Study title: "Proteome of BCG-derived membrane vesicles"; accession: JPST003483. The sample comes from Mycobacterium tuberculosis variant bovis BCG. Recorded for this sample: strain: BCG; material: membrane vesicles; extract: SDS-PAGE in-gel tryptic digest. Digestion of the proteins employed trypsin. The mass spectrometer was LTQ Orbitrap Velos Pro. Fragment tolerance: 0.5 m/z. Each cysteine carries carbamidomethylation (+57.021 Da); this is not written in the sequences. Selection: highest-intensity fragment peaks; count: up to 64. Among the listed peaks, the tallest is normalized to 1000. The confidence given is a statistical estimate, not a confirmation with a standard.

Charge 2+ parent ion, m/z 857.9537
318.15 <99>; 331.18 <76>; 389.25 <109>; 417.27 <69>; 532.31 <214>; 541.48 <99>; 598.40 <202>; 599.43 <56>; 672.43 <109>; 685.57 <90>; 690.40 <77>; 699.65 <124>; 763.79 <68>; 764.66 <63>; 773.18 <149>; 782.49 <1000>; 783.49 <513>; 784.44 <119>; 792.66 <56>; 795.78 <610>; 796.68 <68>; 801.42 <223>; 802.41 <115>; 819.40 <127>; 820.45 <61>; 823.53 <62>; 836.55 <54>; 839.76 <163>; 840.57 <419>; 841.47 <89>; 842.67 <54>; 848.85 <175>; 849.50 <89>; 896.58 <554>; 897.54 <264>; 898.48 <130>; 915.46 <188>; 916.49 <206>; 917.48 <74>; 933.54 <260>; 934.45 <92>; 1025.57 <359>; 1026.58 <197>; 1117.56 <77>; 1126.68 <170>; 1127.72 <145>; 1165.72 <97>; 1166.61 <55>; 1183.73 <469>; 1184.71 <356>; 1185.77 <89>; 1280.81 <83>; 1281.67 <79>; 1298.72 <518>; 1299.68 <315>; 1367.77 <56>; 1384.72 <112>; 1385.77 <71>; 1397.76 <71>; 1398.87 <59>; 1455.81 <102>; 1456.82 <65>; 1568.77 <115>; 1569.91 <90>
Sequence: LGFVDGTENPSGPIAIK
How sure: secure, 99%
PTMs: none; Explained intensity: 78%; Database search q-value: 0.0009; Neutral mass: 1713.893 Da; Termini: one end was not made by the enzyme
Peak annotations:
- 318.15: b3
- 331.18: y3
- 389.25: a4
- 417.27: b4
- 532.31: b5
- 541.48: y5
- 598.40: y6
- 599.43: y6 isotope
- 672.43: b7-H2O
- 685.57: y7
- 690.40: b7
- 699.65: y14(2+)
- 773.18: y15(2+)
- 782.49: y8
- 783.49: y8 isotope
- 792.66: y16-H2O(2+)
- 801.42: b8-H2O or y16(2+)
- 819.40: b8
- 820.45: b8 isotope
- 848.85: precursor-H2O(2+)
- 896.58: y9
- 897.54: y9 isotope
- 915.46: b9-H2O
- 916.49: b9-NH3
- 917.48: b9-NH3 isotope
- 933.54: b9
- 934.45: b9 isotope
- 1025.57: y10
- 1026.58: y10 isotope
- 1117.56: b11
- 1126.68: y11
- 1127.72: y11 isotope
- 1165.72: y12-H2O
- 1183.73: y12
- 1184.71: y12 isotope
- 1298.72: y13
- 1299.68: y13 isotope
- 1367.77: b14-NH3
- 1384.72: b14
- 1385.77: b14 isotope
- 1397.76: y14
- 1398.87: y14 isotope
- 1455.81: b15
- 1456.82: b15 isotope
- 1568.77: b16
- 1569.91: b16 isotope